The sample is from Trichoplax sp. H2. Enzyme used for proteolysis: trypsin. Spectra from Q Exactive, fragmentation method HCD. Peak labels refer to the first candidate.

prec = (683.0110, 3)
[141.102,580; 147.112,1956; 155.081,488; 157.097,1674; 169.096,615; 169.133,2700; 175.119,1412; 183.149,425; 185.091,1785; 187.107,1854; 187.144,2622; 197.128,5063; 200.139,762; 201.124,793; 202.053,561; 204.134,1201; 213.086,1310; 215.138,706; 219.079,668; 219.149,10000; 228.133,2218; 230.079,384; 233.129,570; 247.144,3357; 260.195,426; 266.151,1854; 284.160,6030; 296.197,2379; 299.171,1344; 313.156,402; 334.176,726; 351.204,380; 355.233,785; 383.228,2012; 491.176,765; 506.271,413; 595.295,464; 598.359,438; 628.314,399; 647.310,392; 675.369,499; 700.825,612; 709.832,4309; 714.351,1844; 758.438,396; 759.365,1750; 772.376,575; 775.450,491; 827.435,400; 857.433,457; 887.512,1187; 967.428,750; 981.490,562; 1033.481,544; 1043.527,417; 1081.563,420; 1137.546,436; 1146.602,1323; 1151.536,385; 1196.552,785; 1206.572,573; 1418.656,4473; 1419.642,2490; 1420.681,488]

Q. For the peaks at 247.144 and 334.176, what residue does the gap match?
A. gap=87.032; residue=serine (S); residue mass=87.032

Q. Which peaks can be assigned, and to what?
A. 147.112 [y1], 714.351 [y6], 827.435 [y7], 1206.572 [y10], 1418.656 [y12], 709.832 [y12 2+], 759.365 [y13 2+], 857.433 [y15 2+], 247.144 [b2], 334.176 [b3], 700.825 [y12-H2O 2+], 219.149 [a2], 266.151 [int VSP-H2O], 284.160 [int VSP], 296.197 [int PVV], 383.228 [int VSPV], 491.176 [int PDYD]

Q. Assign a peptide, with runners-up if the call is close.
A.
* FVSPVVPDYDTLSQSQHK (0.99)